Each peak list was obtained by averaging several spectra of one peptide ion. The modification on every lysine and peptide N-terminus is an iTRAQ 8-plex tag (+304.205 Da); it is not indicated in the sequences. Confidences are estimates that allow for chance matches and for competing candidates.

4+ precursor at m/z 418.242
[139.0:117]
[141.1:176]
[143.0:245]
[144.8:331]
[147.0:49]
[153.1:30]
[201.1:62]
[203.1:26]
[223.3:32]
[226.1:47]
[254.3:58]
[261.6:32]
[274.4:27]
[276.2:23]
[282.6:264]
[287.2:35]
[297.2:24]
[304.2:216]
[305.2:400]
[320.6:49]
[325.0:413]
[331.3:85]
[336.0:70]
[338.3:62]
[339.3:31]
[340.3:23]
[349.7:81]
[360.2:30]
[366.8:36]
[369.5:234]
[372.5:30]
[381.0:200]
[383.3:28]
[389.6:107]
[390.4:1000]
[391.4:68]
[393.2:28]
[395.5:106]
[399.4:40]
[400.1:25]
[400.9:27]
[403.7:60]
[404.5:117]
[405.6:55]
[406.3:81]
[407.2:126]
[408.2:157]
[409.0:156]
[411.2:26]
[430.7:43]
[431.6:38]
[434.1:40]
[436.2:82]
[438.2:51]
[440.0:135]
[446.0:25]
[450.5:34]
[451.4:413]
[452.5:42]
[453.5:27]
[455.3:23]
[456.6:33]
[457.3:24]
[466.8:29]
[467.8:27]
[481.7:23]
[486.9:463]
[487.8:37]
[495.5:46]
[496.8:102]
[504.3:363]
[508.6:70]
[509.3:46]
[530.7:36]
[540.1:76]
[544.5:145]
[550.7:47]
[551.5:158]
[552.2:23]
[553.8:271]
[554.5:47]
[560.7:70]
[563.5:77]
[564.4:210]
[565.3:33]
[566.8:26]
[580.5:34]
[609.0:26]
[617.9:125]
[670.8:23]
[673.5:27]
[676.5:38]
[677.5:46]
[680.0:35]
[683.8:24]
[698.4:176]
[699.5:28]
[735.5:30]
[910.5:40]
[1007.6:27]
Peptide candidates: {"MDFPDPVIK": "99%"}
PTMs: only the fixed ones; Calculated monoisotopic mass: 1668.9370 Da; Protein match: Elongation factor G, chloroplastic (CPEFG, Q9SI75); Stretches of unproven order: D2-F3, P4-D5
Identified fragments: y1 +K 451.4 | y2 +I 564.4 | y4++ +PV 381.0 | y6++ +PD 486.9 | y8++ +DF 617.9 | b1 +M 436.2 | b3 +DF 698.4 | b5 +PD 910.5 | b6 +P 1007.6 | b6++ 504.3 | b7++ +V 553.8 | a1 408.2 | b2 or y7-H2O++ 551.5 | y1 M+1 452.5 | y2 M+1 565.3 | b3 M+1 699.5

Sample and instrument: The analysed material came from Arabidopsis thaliana. Fragmentation type: CID. Fragments were measured at unit resolution, so match them within 0.5 m/z.